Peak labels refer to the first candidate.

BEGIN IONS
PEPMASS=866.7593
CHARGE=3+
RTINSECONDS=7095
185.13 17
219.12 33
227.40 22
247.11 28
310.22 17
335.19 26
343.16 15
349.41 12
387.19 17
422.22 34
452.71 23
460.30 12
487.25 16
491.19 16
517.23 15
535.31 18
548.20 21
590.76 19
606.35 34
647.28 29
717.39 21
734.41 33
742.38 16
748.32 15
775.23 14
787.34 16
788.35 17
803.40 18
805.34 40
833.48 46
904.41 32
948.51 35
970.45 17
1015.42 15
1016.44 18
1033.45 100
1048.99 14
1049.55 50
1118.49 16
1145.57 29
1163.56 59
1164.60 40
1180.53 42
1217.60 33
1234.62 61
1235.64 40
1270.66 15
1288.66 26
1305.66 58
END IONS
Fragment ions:
335.19,y3 +STK
422.22,y4 +S
535.31,y5 +L
606.35,y6 +A
734.41,y7 +Q
833.48,y8 +V
948.51,y9 +D
1049.55,y10 +T
1234.62,y12 +AN
1305.66,y13 +A
247.11,b2 +M[+15.9949]V
491.19,b4 +DE
548.20,b5 +G
647.28,b6 +V
748.32,b7 +T
805.34,b8 +G
904.41,b9 +V
1033.45,b10 +E
1180.53,b11 +F
717.39,y7-NH3
1145.57,y11-H2O
1217.60,y12-NH3
787.34,b8-H2O
219.12,a2
185.13,internal-IA
343.16,internal-DVQ
387.19,internal-EGVT
Ranked matches: {"M[+15.9949]VDEGVTGVEFIAANTDVQALSSTK": "confident, 99%"}
Modified residues: oxidation on M1
Molecular formula: C110H180N28O42S
Explained intensity: 66%
Protein: Cell division protein FtsZ (ftsZ, A0A0H2ZNE0)
Species: Streptococcus pneumoniae
Observed mass: 2597.256 Da
Residues whose order the peaks leave open: M1-V2, D3-E4, A14-N15, S23-K25

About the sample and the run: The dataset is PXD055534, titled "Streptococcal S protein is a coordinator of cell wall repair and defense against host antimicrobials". Taxonomy: Streptococcus pneumoniae D39. The sample: strain: D39; material: cell lysate; medium: C+Y medium; time: exponential phase (OD600 0.2); extract: GFP-Trap pull-down. The protease here was trypsin. Recorded on Orbitrap Exploris 480.